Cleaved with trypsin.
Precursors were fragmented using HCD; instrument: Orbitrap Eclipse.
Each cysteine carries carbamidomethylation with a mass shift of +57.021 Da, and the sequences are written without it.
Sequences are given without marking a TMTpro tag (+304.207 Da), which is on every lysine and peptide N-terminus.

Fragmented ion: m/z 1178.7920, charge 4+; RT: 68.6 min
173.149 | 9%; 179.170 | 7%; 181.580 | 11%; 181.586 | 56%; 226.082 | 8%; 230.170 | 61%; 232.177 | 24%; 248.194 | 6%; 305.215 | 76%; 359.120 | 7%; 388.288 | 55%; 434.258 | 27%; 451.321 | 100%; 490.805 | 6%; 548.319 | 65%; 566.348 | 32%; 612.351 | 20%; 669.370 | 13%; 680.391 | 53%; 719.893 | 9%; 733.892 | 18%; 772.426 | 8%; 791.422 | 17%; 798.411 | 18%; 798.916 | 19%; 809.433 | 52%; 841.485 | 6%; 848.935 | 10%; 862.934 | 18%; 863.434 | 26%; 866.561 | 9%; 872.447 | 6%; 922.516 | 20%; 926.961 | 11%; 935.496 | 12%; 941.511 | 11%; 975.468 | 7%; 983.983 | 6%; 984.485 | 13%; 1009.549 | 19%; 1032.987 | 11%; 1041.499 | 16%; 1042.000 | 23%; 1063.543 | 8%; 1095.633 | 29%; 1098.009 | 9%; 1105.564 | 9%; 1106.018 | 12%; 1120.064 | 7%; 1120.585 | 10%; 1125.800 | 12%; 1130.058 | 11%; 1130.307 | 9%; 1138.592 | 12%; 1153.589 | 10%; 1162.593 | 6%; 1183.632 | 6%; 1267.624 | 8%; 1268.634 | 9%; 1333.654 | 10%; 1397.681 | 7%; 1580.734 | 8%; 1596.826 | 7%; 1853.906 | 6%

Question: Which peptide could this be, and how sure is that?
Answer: EKNDQNEEEQNDEPT[Phospho]NKNS[Phospho]EEESIENDK
Assignment confidence: 0.99

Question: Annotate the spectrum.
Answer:
m/z 451.32: y1
m/z 305.22: intact tag
m/z 548.32: b4^2
m/z 680.39: y3
m/z 809.43: y4
m/z 566.35: y2
m/z 1095.63: b4
m/z 434.26: b1
m/z 863.43: b9^2 13C
m/z 1042.00: b12^2 13C
m/z 612.35: b5^2
m/z 922.52: y5
m/z 798.92: b8^2 13C
m/z 1009.55: y6
m/z 733.89: b7^2
m/z 862.93: b9^2
m/z 798.41: b8^2
m/z 791.42: y4-18
m/z 1041.50: b12^2
m/z 669.37: b6^2
m/z 984.49: b11^2 13C
m/z 1106.02: b13^2
m/z 1138.59: y7
m/z 1032.99: b12-17^2
m/z 926.96: b10^2
m/z 1120.59: y7-18
m/z 866.56: b2
m/z 1063.54: y13-98^2
m/z 359.12: int. NDE
m/z 975.47: b11-17^2
m/z 490.81: b3^2
m/z 983.98: b11^2

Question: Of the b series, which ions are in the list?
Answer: b1, b2, b3, b4, b5, b6, b7, b8, b9, b10, b11, b12 and b13.